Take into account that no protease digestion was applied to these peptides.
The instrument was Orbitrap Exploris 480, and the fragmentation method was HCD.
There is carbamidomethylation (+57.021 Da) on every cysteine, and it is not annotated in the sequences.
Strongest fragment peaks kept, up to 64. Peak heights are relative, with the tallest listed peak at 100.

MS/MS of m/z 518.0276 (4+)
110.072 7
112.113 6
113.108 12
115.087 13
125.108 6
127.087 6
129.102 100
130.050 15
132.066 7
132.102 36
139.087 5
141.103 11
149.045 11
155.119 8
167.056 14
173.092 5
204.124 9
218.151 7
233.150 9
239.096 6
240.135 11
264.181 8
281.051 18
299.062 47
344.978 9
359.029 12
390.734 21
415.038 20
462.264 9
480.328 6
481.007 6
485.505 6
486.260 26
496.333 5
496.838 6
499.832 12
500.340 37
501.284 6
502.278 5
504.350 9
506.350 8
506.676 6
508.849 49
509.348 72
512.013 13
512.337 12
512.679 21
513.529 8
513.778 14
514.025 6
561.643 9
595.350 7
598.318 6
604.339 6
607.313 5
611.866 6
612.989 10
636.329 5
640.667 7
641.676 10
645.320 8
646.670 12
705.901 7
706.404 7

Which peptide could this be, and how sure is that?
(+42.01)-SEKSGQSTKAKDGKKYATL (almost certain)

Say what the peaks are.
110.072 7 ?
112.113 6 ?
113.108 12 ?
115.087 13 ?
125.108 6 ?
127.087 6 ?
129.102 100 ?
130.050 15 b1
132.066 7 ?
132.102 36 y1
139.087 5 ?
141.103 11 ?
149.045 11 ?
155.119 8 ?
167.056 14 ?
173.092 5 ?
204.124 9 ?
218.151 7 ?
233.150 9 y2
239.096 6 ?
240.135 11 ?
264.181 8 ?
281.051 18 ?
299.062 47 ?
344.978 9 ?
359.029 12 ?
390.734 21 y7^2+
415.038 20 ?
462.264 9 ?
480.328 6 ?
481.007 6 ?
485.505 6 ?
486.260 26 ?
496.333 5 ?
496.838 6 ?
499.832 12 ?
500.340 37 ?
501.284 6 ?
502.278 5 ?
504.350 9 ?
506.350 8 ?
506.676 6 ?
508.849 49 ?
509.348 72 ?
512.013 13 ?
512.337 12 ?
512.679 21 ?
513.529 8 precursor-H2O^4+
513.778 14 precursor-H2O^4+ M+1
514.025 6 precursor-H2O^4+ M+2
561.643 9 y16^3+
595.350 7 y5
598.318 6 ?
604.339 6 y17^3+
607.313 5 ?
611.866 6 y11^2+
612.989 10 b17^3+
636.329 5 ?
640.667 7 ?
641.676 10 ?
645.320 8 b12^2+
646.670 12 b18^3+
705.901 7 y13^2+
706.404 7 y13^2+ M+1